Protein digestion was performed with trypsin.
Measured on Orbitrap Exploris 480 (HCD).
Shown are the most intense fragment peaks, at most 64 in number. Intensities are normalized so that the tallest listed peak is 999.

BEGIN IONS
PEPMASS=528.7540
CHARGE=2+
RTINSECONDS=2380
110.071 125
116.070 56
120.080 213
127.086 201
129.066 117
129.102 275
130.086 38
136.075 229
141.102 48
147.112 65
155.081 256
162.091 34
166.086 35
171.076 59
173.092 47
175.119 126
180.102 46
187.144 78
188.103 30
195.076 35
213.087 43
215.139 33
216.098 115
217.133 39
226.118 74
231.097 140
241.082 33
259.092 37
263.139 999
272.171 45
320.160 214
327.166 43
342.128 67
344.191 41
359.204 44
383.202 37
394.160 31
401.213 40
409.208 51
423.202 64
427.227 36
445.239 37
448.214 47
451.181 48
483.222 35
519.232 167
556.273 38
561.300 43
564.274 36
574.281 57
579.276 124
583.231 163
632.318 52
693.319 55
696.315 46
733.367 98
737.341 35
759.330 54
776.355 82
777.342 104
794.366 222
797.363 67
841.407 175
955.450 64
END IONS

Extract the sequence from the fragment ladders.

The precursor at m/z 528.7540, charge 2+, has a neutral mass of 1055.493 Da.

y series, read from the C-terminus, beginning at water plus a proton (19.018):
y1 166.086: +147.068 = F
y2 263.139: +97.053 = P
y3 320.160: +57.021 = G
y4 483.222: +163.062 = Y
y ion 841.407: +358.185 = a gap of unknown composition
y ion 955.450: +114.043 = N
From the last y ion to the intact peptide (MH+): 101.05 = T

b series from the N-terminal end, starting value H+ (1.007):
b2 216.098: +215.091 = tentatively N + T, or Q + S, order unknown
b3 344.191: +128.093 = K
b4 445.239: +101.048 = T
b5 574.281: +129.042 = E
b6 737.341: +163.060 = Y
b7 794.366: +57.025 = G
Gap from the last b ion to MH+ - H2O: 244.12 = tentatively F + P, or L/I + M, order unknown

The matched sequence, TNKTEYGPF, has a theoretical mass of 1055.492 Da.

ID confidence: very strong, 99%
What each peak is:
- 120.080: immonium F
- 127.086: internal-GP-CO
- 136.075: immonium Y
- 155.081: internal-GP
- 166.086: y(1)
- 188.103: a(2)
- 213.087: internal-TE-H2O
- 216.098: b(2)
- 231.097: internal-TE
- 263.139: y(2)
- 320.160: y(3)
- 327.166: b(3)-NH3
- 344.191: b(3)
- 394.160: internal-TEY
- 427.227: b(4)-H2O
- 445.239: b(4)
- 451.181: internal-TEYG
- 483.222: y(4)
- 556.273: b(5)-H2O
- 574.281: b(5)
- 737.341: b(6)
- 776.355: b(7)-H2O
- 777.342: b(7)-NH3
- 794.366: b(7)
- 841.407: y(7)
- 955.450: y(8)